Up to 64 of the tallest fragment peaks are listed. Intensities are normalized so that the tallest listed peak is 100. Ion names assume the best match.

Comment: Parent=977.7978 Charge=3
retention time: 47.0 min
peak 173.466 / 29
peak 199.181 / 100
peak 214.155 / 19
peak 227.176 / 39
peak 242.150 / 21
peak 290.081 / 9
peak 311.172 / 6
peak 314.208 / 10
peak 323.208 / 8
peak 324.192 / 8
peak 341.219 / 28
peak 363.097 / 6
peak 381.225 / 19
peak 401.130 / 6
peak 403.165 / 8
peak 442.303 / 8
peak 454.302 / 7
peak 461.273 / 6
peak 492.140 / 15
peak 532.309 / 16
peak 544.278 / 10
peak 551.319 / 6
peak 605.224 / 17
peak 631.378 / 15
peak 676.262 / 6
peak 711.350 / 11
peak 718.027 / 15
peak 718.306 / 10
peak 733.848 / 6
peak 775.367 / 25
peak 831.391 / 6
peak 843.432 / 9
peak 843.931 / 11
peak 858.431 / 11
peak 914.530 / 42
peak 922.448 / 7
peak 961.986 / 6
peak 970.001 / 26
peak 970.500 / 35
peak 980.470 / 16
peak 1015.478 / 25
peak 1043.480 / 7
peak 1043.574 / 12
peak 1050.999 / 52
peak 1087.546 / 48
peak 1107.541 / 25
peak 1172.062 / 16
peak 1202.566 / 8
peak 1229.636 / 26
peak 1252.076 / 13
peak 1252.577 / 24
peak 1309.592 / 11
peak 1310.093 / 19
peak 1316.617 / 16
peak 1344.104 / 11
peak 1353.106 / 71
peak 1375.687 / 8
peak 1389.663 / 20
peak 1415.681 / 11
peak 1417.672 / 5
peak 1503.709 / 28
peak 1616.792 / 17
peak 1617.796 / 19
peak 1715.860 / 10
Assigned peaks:
199.181 → a2+
227.176 → b2+
290.081 → internal C[Carbamidomethyl]E
314.208 → b3+
363.097 → internal SDC[Carbamidomethyl]
381.225 → y3+
403.165 → internal C[Carbamidomethyl]EI
492.140 → internal SDC[Carbamidomethyl]E
544.278 → y9++
718.306 → b6+
775.367 → y6+
831.391 → b7+
922.448 → y15++
1015.478 → y17++
1050.999 → y18++
1087.546 → y9+
1107.541 → y19++
1172.062 → y20++
1202.566 → y10+
1252.076 → y21++
1252.577 → y21++ 13C
1309.592 → y22++
1310.093 → y22++ 13C
1316.617 → y11+
1344.104 → y23-H2O++
1353.106 → y23++
1415.681 → y12+
Top candidate: IISDC[Carbamidomethyl]EIAADEWLVNDPSKPHC[Carbamidomethyl]PHK
Certainty: confident
PTMs: carbamidomethylation on C5 and carbamidomethylation on C22; Molecular formula: C127H195N35O41S2; Calculated monoisotopic mass: 2930.3691 Da; Precursor mass error: +0.8 ppm; Matched intensity: 53%; Residues the ladder does not order: A9-D10, E11-L13, P17-K19, P20-C22, P23-K25

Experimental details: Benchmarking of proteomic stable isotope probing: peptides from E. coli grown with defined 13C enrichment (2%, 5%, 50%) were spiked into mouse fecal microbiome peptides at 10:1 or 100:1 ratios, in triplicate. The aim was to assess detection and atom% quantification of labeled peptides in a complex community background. Fecal and culture pellets lysed in SDS/DTT with sonication, TCA/acetone precipitation, urea resolubilisation, iodoacetamide alkylation, FASP trypsin digestion, desalting; spike-in mixes analysed by nanoLC-MS/MS (XSelect CSH C18) on Orbitrap Fusion in DDA mode. Experimental condition: organism: mouse gut microbiome with Escherichia coli spike-in; material: feces peptides spiked with E. coli peptides; treatment: 13C-labeled E. coli peptide spike-in; dose: 2 atom% 13C. The sample was digested using trypsin. The peptide ions were fragmented by HCD; the mass spectrometer was Orbitrap Fusion.